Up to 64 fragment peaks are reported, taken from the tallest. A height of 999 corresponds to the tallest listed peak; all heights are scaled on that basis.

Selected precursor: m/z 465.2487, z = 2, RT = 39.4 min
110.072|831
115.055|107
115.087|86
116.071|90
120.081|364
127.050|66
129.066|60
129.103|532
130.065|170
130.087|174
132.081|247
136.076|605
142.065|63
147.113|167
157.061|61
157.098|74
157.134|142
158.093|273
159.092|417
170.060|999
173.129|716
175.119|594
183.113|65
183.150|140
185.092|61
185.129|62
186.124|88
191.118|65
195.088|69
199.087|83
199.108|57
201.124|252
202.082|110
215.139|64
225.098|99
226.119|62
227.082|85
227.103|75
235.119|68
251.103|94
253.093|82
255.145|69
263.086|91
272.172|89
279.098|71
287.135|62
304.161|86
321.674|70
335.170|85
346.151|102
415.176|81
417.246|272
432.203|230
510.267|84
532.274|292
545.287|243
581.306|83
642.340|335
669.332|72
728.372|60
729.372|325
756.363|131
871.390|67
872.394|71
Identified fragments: 175.119 is y1, 272.172 is y2, 432.203 is y3, 545.287 is y4, 642.340 is y5, 321.674 is y5++, 729.372 is y6, 201.124 is b2, 158.093 is y1-NH3, 255.145 is y2-NH3, 415.176 is y3-NH3, 183.113 is b2-H2O, 173.129 is a2
Candidates:
  SLSPIC[Carbamidomethyl]PR - 0.99
Modifications: carbamidomethylation on C6
Matched intensity: 29%
Bond coverage: 6 of 7
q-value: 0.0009
Neutral mass: 928.483 Da
Another precursor seems to contribute: WGDYDSHDIER (3+), giving 304.161 is y2, 417.246 is y3, 532.274 is y4, 669.332 is y5, 756.363 is y6, 871.390 is y7

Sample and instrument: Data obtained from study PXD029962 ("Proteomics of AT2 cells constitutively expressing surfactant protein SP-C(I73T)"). Derived from Mus musculus. The peptides result from digestion with trypsin. Instrument = Q Exactive HF; fragmentation = HCD.